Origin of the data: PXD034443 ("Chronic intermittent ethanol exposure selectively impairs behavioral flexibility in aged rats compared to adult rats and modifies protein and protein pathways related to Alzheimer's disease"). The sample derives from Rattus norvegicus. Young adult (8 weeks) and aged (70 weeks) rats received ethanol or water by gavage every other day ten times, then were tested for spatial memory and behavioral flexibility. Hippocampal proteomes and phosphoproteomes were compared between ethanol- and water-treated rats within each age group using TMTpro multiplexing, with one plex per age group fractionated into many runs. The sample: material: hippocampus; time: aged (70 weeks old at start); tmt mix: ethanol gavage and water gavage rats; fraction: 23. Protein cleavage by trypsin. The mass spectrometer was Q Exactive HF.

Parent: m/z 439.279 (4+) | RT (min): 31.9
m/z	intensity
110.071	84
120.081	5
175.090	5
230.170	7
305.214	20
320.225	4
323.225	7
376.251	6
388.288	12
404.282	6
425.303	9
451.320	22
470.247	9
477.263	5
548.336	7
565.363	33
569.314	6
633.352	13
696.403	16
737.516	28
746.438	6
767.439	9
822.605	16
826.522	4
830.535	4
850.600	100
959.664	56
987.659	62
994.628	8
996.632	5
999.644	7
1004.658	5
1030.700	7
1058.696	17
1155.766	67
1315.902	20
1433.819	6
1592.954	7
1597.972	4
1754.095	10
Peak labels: 451.32 y1; 565.36 y2; 696.40 y3; 767.44 y4; 737.52 b1; 850.60 b2; 987.66 b3; 1058.70 b4; 548.34 y2-NH3; 822.61 a2; 959.66 a3; 1030.70 a4; 1754.10 precursor; 110.07 imm(H); 305.21 cleaved tag
Candidate: [TMTpro]-K[TMTpro]LHAMNK[TMTpro]
Est. probability: 99%
Modified residues: a TMTpro tag on the N-terminus, a TMTpro tag on K1 and a TMTpro tag on K7 | Formula: C60[13C]21H139N15[15N]6O18S | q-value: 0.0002